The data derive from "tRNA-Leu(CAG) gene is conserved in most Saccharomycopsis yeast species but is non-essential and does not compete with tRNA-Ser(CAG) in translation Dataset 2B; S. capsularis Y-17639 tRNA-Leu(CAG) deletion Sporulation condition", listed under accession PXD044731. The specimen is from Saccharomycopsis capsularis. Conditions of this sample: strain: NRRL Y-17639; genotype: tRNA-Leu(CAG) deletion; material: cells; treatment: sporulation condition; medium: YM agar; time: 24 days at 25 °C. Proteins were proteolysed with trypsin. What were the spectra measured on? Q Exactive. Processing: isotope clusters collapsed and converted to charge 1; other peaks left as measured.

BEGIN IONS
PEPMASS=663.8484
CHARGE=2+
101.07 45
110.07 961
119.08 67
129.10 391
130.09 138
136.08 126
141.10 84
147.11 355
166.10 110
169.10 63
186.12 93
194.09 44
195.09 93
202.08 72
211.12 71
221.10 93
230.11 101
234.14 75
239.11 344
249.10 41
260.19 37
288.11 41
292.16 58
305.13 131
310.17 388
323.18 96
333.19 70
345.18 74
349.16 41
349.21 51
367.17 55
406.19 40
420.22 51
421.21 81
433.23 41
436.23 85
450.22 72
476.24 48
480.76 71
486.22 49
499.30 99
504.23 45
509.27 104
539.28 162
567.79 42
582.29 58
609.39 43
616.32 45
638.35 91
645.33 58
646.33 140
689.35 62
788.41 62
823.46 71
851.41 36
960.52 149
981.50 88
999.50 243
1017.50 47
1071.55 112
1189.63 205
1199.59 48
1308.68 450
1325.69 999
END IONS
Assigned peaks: y1 147.11, y2 310.17, y4 539.28, y5 638.35, y6 823.46, y7 960.52, y7++ 480.76, y9 1189.63, b2 239.11, b3 367.17, b4 504.23, b5 689.35, b5++ 345.18, b6 788.41, b8++ 509.27, y1-H2O 129.10, y1-NH3 130.09, y2-H2O 292.16, y3-H2O 420.22, y3-NH3 421.21, y8-NH3 1071.55, b2-H2O 221.10, b3-H2O 349.16, b4-H2O 486.22, b7-H2O++ 436.23, b8-H2O 999.50, b9-NH3++ 582.29, a2 211.12, a4 476.24, internal TQ 230.11, internal HK(cam) 323.18, imm Q 101.07, imm H 110.07, imm Y 136.08
Putative IDs:
* HTQHK(cam)VTQYK, very likely
Elemental formula: C58H91N19O17 | Calculated monoisotopic mass: 1325.6840 Da | Bond coverage: 8 of 9 | From protein: Ribosomal 60S subunit protein L42B (DASC09_056540, A0AAV5QVU4) | Neutral mass: 1325.682 Da | Order not fixed by the main ion series: T7-Q8